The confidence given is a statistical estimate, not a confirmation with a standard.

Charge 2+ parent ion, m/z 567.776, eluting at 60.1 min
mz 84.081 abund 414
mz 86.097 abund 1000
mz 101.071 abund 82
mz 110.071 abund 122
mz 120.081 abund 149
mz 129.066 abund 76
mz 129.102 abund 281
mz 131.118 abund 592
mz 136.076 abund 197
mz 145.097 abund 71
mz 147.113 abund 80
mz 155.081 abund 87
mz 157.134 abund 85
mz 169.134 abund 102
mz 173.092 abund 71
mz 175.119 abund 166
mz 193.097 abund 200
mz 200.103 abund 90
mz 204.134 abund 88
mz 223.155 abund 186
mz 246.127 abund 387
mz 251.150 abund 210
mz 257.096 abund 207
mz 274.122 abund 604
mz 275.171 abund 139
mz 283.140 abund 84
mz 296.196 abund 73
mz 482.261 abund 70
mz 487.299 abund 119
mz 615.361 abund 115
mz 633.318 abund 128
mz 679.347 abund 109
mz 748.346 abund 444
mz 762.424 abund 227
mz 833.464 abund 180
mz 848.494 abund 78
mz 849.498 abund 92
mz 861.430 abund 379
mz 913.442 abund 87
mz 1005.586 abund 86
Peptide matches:
1) LC[+57.0215]LN[+0.9840]GSDVAGK (99%)
Modified residues: carbamidomethylation on C2 and deamidation on N4 | Formula: C46H79N13O18S | Intensity explained: 52% | Backbone bonds with an ion: 6 of 10 | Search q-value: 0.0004 | From protein: Uncharacterized protein (NEMVEDRAFT_v1g244734, A7SEN9) | Species: Nematostella vectensis | Observed mass: 1133.537 Da
Assignments:
mz 84.081 abund 414 "imm(K-17)"
mz 86.097 abund 1000 "imm(L/I)"
mz 101.071 abund 82 "int AG-28"
mz 110.071 abund 122 "unassigned"
mz 120.081 abund 149 "unassigned"
mz 129.066 abund 76 "int AG"
mz 129.102 abund 281 "y1-18"
mz 131.118 abund 592 "unassigned"
mz 136.076 abund 197 "unassigned"
mz 145.097 abund 71 "unassigned"
mz 147.113 abund 80 "y1"
mz 155.081 abund 87 "unassigned"
mz 157.134 abund 85 "unassigned"
mz 169.134 abund 102 "unassigned"
mz 173.092 abund 71 "unassigned"
mz 175.119 abund 166 "unassigned"
mz 193.097 abund 200 "unassigned"
mz 200.103 abund 90 "unassigned"
mz 204.134 abund 88 "y2"
mz 223.155 abund 186 "unassigned"
mz 246.127 abund 387 "a2"
mz 251.150 abund 210 "unassigned"
mz 257.096 abund 207 "unassigned"
mz 274.122 abund 604 "b2"
mz 275.171 abund 139 "y3"
mz 283.140 abund 84 "unassigned"
mz 296.196 abund 73 "unassigned"
mz 482.261 abund 70 "unassigned"
mz 487.299 abund 119 "unassigned"
mz 615.361 abund 115 "unassigned"
mz 633.318 abund 128 "y7"
mz 679.347 abund 109 "unassigned"
mz 748.346 abund 444 "y8"
mz 762.424 abund 227 "unassigned"
mz 833.464 abund 180 "unassigned"
mz 848.494 abund 78 "unassigned"
mz 849.498 abund 92 "unassigned"
mz 861.430 abund 379 "y9"
mz 913.442 abund 87 "unassigned"
mz 1005.586 abund 86 "unassigned"

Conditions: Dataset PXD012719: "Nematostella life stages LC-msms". Material from Nematostella vectensis was analysed. Enzyme: trypsin. Spectra from Q Exactive, fragmentation method HCD.